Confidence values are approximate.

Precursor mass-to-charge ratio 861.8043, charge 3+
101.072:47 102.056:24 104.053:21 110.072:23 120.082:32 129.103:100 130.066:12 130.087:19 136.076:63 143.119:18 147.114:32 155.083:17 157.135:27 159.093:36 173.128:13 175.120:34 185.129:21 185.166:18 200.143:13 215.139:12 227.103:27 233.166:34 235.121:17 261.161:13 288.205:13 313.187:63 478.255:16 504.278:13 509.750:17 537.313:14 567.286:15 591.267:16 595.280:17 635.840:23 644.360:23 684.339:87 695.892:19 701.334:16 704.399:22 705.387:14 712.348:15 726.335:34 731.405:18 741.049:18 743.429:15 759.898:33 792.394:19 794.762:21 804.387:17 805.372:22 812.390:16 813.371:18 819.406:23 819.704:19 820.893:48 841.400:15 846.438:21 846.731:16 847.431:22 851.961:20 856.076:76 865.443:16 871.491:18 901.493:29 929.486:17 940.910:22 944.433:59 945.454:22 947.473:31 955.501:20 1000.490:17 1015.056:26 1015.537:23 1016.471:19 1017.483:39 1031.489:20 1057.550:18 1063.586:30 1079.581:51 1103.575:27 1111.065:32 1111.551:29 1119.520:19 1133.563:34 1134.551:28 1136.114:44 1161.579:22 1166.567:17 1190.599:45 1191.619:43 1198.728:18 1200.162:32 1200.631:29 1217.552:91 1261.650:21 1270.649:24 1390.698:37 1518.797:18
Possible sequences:
1) LAQIENIVAIKEASGSLDQVSELR (highly likely)
Molecular formula: C111H191N31O39
Monoisotopic mass: 2582.3915 Da
Matched intensity: 27%
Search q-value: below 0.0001
Source protein: 4-hydroxy-tetrahydrodipicolinate synthase (dapA, A0A1M6B6J5)
Location: 154-177
Measured neutral mass: 2582.391 Da
Residues the ladder does not order: L1-A2, N6-I7, A9-I10, G15-L17, Q19-V20, S21-E22
Marked peaks:
b3: 313.187
y20++: 1079.581
immonium Q: 101.072
y11: 1190.599
y21++: 1136.114
y22-NH3++: 1191.619
y13: 1390.698
y1: 175.120
y14++: 759.898
y22++: 1200.162
y17++: 901.493
y10: 1103.575
a2: 157.135
y19++: 1015.056
immonium E: 102.056
y7: 846.438
y12: 1261.650
b2: 185.129
y16++: 851.961
y6: 731.405
y14: 1518.797
b5-H2O: 537.313
y4: 504.278
y2: 288.205

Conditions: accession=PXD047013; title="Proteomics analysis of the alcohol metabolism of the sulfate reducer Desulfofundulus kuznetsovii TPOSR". Species sampled: Desulfofundulus sp. TPOSR. Conditions of this sample: strain: TPOSR (DSM 110707); genome: GCF_011393055.1; material: cells; treatment: lactate (20 mM) as electron donor; time: mid-exponential phase. enzyme=trypsin. Acquisition details: instrument Orbitrap Exploris 480, fragmentation HCD.